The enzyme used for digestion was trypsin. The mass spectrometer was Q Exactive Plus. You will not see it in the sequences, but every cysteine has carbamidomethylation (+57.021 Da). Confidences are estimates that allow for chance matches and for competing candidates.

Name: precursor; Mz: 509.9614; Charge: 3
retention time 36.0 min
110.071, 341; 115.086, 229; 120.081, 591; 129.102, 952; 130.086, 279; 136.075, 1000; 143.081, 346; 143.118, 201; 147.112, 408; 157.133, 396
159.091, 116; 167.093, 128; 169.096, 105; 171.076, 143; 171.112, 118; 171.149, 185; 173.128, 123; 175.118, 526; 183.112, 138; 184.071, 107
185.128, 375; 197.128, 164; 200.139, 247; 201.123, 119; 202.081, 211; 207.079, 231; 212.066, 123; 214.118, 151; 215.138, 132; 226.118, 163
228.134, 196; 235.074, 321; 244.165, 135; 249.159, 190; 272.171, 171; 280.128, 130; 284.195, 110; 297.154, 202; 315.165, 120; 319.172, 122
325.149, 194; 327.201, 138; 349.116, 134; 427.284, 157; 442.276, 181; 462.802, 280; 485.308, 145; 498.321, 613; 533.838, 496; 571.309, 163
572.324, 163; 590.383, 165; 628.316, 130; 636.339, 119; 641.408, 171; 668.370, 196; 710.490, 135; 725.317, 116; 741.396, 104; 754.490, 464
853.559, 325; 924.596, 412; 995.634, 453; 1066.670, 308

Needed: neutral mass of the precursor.
The expression (m/z − 1.00728) × 3 evaluates to 1526.862 Da.

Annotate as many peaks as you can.
147.112 (y1 +K), 485.308 (y4 +PQI), 641.408 (y5 +R), 754.490 (y6 +I), 853.559 (y7 +V), 427.284 (y7^2), 924.596 (y8 +A), 462.802 (y8^2), 995.634 (y9 +A), 498.321 (y9^2), 1066.670 (y10 +A), 533.838 (y10^2), 590.383 (y11^2 +L), 235.074 (b2 +M(+15.99)S), 349.116 (b3 +N), 129.102 (y1-18), 130.086 (y1-17), 171.076 (b2-64), 207.079 (a2), 214.118 (int(AAA)), 284.195 (int(AVI)), 297.154 (int(SNL-18)), 315.165 (int(SNL)), 327.201 (int(LAAA))

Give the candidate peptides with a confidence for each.
M(+15.99)SNLAAAVIRPQIK (0.99)

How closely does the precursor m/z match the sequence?
Expected m/z 509.9607; deviation +1.4 ppm.

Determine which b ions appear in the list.
b2 and b3.

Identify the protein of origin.
Aminotransferase (PHATRDRAFT_45701, B7FYK5), residues 290 to 303.